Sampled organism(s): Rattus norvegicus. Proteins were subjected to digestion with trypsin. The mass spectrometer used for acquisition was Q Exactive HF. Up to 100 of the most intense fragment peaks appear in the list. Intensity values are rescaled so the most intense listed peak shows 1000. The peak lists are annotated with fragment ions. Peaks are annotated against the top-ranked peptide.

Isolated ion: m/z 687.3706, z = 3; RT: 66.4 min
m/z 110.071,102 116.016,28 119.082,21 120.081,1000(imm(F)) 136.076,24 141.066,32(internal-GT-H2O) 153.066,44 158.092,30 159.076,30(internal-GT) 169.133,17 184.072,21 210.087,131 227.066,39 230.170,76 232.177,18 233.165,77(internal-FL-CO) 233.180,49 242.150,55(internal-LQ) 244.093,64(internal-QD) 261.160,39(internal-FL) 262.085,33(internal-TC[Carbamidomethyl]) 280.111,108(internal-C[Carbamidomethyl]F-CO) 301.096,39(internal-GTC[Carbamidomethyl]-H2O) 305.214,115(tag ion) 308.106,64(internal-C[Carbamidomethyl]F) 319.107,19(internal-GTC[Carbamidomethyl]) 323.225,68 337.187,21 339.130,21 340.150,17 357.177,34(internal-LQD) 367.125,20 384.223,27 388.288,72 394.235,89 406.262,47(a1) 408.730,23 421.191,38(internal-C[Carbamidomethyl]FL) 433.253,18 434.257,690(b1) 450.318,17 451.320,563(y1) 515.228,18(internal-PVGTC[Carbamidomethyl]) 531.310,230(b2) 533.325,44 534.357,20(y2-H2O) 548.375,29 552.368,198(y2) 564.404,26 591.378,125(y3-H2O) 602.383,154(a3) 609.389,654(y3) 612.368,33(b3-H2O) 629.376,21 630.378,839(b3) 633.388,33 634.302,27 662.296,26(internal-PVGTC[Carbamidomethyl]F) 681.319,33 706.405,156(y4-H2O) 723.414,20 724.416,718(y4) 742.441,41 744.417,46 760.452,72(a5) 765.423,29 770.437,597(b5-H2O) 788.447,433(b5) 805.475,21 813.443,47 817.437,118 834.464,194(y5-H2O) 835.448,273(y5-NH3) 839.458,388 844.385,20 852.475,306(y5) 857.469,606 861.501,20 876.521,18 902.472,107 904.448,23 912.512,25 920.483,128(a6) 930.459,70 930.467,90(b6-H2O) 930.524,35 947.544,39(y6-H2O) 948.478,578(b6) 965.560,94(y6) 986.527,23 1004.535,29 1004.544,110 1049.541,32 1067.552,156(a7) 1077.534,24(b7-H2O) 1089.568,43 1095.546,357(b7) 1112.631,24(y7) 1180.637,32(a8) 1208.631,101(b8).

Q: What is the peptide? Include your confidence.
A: [TMTpro]-EPVGTC[Carbamidomethyl]FLQDGTK[TMTpro], probability 99%

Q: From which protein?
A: Integrin subunit alpha V (Itgav, F1LZX9), residues 153 to 165 (other genes whose proteins hold it: 1).

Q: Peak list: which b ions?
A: b1, b2, b3, b5, b6, b7 and b8.

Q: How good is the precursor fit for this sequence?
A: The m/z should be 687.3708 in theory, so the error is -0.3 ppm.